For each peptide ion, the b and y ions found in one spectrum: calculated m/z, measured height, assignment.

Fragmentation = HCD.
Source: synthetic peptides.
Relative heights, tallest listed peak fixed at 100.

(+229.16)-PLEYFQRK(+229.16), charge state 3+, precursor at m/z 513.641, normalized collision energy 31
(376.276;40) (y1),
(485.787;100) (y5²⁺),
(569.350;80) (b3),
(732.413;40) (b4)

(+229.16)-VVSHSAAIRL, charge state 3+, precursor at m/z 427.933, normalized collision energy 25
(288.203;2) (y2),
(315.700;3) (y6²⁺),
(326.703;69) (b4²⁺),
(329.239;5) (b1),
(370.219;44) (b5²⁺),
(384.230;56) (y7²⁺),
(401.287;7) (y3),
(405.737;10) (b6²⁺),
(441.256;10) (b7²⁺),
(472.324;29) (y4),
(515.339;64) (b3),
(543.361;49) (y5),
(630.393;100) (y6),
(652.398;2) (b4),
(767.452;2) (y7)

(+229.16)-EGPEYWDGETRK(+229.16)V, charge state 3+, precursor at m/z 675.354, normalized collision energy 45
(118.086;1) (y1),
(316.226;5) (y3²⁺),
(359.213;75) (b1),
(366.750;56) (y4²⁺),
(416.234;63) (b2),
(431.271;2) (y5²⁺),
(459.782;82) (y6²⁺),
(475.344;47) (y2),
(513.287;9) (b3),
(517.296;5) (y7²⁺),
(610.335;3) (y8²⁺),
(642.330;100) (b4),
(691.867;5) (y9²⁺),
(732.493;8) (y4),
(775.360;3) (b11²⁺),
(804.915;4) (y11²⁺),
(805.393;34) (b5),
(833.425;6) (y12²⁺),
(918.557;17) (y6),
(991.472;3) (b6),
(1033.584;7) (y7),
(1106.499;11) (b7),
(1163.521;3) (b8),
(1219.663;6) (y8),
(1382.727;3) (y9)

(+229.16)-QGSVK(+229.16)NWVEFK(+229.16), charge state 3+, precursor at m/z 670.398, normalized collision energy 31
(358.229;53) (b1),
(376.276;41) (y1),
(415.250;18) (b2),
(479.808;42) (b5²⁺),
(502.282;15) (b3),
(523.344;73) (y2),
(536.829;73) (b6²⁺),
(601.351;18) (b4),
(629.869;100) (b7²⁺),
(652.387;95) (y3),
(679.403;98) (b8²⁺),
(704.921;21) (y7²⁺),
(743.925;77) (b9²⁺),
(751.455;59) (y4),
(797.971;15) (y9²⁺),
(817.459;17) (b10²⁺),
(826.482;86) (y10²⁺),
(937.534;32) (y5),
(1051.577;24) (y6),
(1072.651;8) (b6)

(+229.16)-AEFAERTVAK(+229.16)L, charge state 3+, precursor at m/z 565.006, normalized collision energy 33
(132.102;2) (y1),
(301.207;22) (b1),
(430.250;46) (b2),
(458.811;90) (y6²⁺),
(467.253;100) (b6²⁺),
(489.360;43) (y2),
(517.777;18) (b7²⁺),
(558.851;7) (y8²⁺),
(560.397;99) (y3),
(567.311;10) (b8²⁺),
(577.318;32) (b3),
(602.830;7) (b9²⁺),
(632.385;73) (y9²⁺),
(648.355;48) (b4),
(659.465;43) (y4),
(696.906;23) (y10²⁺),
(777.398;40) (b5)

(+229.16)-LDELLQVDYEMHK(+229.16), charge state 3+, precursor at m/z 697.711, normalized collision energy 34
(257.171;48) (y2²⁺),
(322.691;25) (y3²⁺),
(343.254;15) (b1),
(376.276;87) (y1),
(387.212;11) (y4²⁺),
(458.281;14) (b2),
(468.744;42) (y5²⁺),
(513.335;85) (y2),
(526.258;15) (y6²⁺),
(575.792;7) (y7²⁺),
(587.324;32) (b3),
(639.821;3) (y8²⁺),
(644.375;50) (y3),
(696.363;4) (y9²⁺),
(700.408;100) (b4),
(773.418;27) (y4),
(813.492;64) (b5),
(936.481;16) (y5),
(941.551;41) (b6),
(1040.619;12) (b7),
(1051.508;23) (y6),
(1150.576;9) (y7),
(1155.646;26) (b8),
(1447.752;6) (b10)

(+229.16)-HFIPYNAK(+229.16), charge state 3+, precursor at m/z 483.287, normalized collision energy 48
(184.118;4) (b1²⁺),
(257.652;1) (b2²⁺),
(367.229;100) (b1),
(376.276;24) (y1),
(447.313;16) (y2),
(514.298;43) (b2),
(561.356;16) (y3),
(627.382;9) (b3),
(724.419;5) (y4),
(821.472;1) (y5)

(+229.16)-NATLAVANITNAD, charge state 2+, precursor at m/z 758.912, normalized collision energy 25
(205.082;5) (y2),
(319.125;22) (y3),
(420.173;41) (y4),
(516.298;5) (b3),
(533.257;5) (y5),
(629.382;24) (b4),
(647.299;3) (y6),
(700.419;73) (b5),
(718.337;8) (y7),
(799.488;100) (b6),
(870.525;65) (b7),
(984.568;84) (b8),
(1097.652;68) (b9),
(1198.699;24) (b10)

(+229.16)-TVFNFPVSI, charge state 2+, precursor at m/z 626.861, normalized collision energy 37
(132.102;9) (y1),
(219.134;24) (y2),
(331.218;8) (b1),
(415.255;8) (y4),
(430.286;25) (b2),
(577.355;23) (b3),
(691.398;100) (b4),
(838.466;73) (b5),
(935.519;3) (b6),
(1034.587;3) (b7)

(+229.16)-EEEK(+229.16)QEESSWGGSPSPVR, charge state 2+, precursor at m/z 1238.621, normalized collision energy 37
(175.119;91) (y1),
(359.213;54) (b1),
(371.240;30) (y3),
(488.255;37) (b2),
(555.325;69) (y5),
(617.298;51) (b3),
(699.378;38) (y7),
(756.400;63) (y8),
(917.947;27) (b12²⁺),
(930.476;65) (y15²⁺),
(942.479;67) (y9),
(961.463;53) (b13²⁺),
(974.556;54) (b4),
(994.997;52) (y16²⁺),
(1029.511;59) (y10),
(1059.519;59) (y17²⁺),
(1102.615;35) (b5),
(1116.543;100) (y11),
(1151.566;58) (b17²⁺),
(1231.657;67) (b6),
(1245.586;61) (y12),
(1360.700;63) (b7),
(1374.628;34) (y13),
(1502.687;46) (y14)

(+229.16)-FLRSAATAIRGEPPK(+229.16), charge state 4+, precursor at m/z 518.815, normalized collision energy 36
(237.168;4) (y2²⁺),
(285.694;27) (y3²⁺),
(323.716;16) (b3²⁺),
(367.232;4) (b4²⁺),
(376.276;41) (y1),
(377.239;5) (b1),
(402.750;1) (b5²⁺),
(438.269;4) (b6²⁺),
(439.605;14) (b10³⁺),
(456.777;2) (y6²⁺),
(458.612;5) (b11³⁺),
(473.328;40) (y2),
(488.793;7) (b7²⁺),
(490.323;8) (b2),
(501.626;100) (b12³⁺),
(513.319;6) (y7²⁺),
(524.311;20) (b8²⁺),
(528.312;2) (y13³⁺),
(533.977;5) (b13³⁺),
(548.837;11) (y8²⁺),
(566.007;3) (y14³⁺),
(566.328;11) (b14³⁺),
(570.381;60) (y3),
(580.853;12) (b9²⁺),
(599.361;21) (y9²⁺),
(634.880;18) (y10²⁺),
(670.398;13) (y11²⁺),
(699.424;3) (y4),
(713.914;14) (y12²⁺),
(751.936;5) (b12²⁺),
(756.445;4) (y5)

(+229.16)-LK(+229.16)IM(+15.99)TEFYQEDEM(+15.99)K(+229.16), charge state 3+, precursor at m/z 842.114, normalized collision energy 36
(343.254;30) (b1),
(350.760;37) (b2²⁺),
(376.276;86) (y1),
(407.302;40) (b3²⁺),
(480.819;19) (b4²⁺),
(512.745;2) (y6²⁺),
(523.311;25) (y2),
(531.343;14) (b5²⁺),
(595.865;100) (b6²⁺),
(652.354;32) (y3),
(669.399;82) (b7²⁺),
(700.512;28) (b2),
(750.930;40) (b8²⁺),
(767.381;35) (y4),
(813.596;21) (b3),
(814.960;25) (b9²⁺),
(879.481;18) (b10²⁺),
(896.423;37) (y5),
(936.995;23) (b11²⁺),
(1001.516;9) (b12²⁺),
(1024.482;25) (y6),
(1061.679;2) (b5),
(1075.034;4) (b13²⁺),
(1187.545;16) (y7),
(1190.722;14) (b6),
(1334.614;9) (y8),
(1337.790;11) (b7),
(1463.656;9) (y9)